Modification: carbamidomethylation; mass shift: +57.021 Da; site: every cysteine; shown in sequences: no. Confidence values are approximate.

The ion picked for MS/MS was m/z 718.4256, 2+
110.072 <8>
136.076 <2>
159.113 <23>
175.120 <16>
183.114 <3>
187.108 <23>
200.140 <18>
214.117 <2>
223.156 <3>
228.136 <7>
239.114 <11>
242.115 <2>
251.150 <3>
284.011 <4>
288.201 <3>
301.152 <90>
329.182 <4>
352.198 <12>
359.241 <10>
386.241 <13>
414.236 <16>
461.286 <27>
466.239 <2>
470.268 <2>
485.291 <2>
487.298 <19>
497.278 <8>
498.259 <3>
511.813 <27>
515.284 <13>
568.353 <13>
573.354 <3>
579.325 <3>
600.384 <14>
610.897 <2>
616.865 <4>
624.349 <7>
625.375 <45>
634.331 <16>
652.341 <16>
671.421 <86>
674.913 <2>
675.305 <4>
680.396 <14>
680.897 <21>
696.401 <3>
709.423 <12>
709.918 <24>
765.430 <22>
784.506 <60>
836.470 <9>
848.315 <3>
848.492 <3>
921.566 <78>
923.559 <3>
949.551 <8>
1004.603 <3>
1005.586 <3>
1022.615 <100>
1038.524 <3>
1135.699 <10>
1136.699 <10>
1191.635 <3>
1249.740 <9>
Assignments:
175.120	y1
288.201	y2
359.241	y3
487.298	y4
600.384	y5
671.421	y6
784.506	y7
921.566	y8
461.286	y8 2+
1022.615	y9
511.813	y9 2+
1135.699	y10
568.353	y10 2+
1249.740	y11
625.375	y11 2+
674.913	y12 2+
187.108	b2
301.152	b3
414.236	b4
515.284	b5
652.341	b6
765.430	b7
836.470	b8
949.551	b9
1004.603	y9-H2O
1005.586	y9-NH3
616.865	y11-NH3 2+
497.278	b5-H2O
498.259	b5-NH3
634.331	b6-H2O
159.113	a2
386.241	a4
624.349	a6
709.423	prec-H2O 2+
709.918	prec-NH3 2+
200.140	internal NI-CO
223.156	internal HI-CO
228.136	internal NI
239.114	internal TH
251.150	internal HI
329.182	internal NIT
352.198	internal ITH
466.239	internal NITH
110.072	Imm-H
1136.699	y10 isotope
Peptide: SVNITHIAIQALR
Match probability: 99%
Formula: C63H110N20O18 | Theoretical neutral mass: 1434.8307 Da | Explained intensity: 92% | Bonds covered: 12 of 12 | Species: Homo sapiens | Order not fixed by the main ion series: none

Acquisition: Derived from Homo sapiens. Acquired with HCD fragmentation.